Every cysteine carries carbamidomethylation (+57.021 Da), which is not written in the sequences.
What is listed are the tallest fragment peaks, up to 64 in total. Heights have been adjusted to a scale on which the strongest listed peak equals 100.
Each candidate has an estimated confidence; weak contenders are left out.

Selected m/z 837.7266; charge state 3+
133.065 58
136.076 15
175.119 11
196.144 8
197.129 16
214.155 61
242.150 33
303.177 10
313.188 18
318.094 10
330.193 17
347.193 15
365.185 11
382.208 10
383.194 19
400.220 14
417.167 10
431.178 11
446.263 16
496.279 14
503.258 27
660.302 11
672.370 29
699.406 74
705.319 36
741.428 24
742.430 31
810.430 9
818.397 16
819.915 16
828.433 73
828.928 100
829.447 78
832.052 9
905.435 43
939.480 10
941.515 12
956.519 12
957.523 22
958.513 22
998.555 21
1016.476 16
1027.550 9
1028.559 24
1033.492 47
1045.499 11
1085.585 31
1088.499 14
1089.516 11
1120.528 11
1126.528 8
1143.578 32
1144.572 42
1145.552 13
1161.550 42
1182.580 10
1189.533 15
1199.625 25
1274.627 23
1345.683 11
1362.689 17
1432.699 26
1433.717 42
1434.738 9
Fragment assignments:
- y6, 672.37
- y11, 1189.53
- Y immonium, 136.08
- y10, 1088.50
- b10-NH3, 1045.50
- precursor-NH3+++, 832.05
Sequence: QSSQAFGLKDPYTGDEDPQTAQK - 60%

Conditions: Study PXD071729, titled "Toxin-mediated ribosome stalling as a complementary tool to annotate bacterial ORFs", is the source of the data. The biological source of the sample is Mycobacterium tuberculosis H37Rv. The proteins were cleaved with trypsin. The peptides were measured on Orbitrap Eclipse.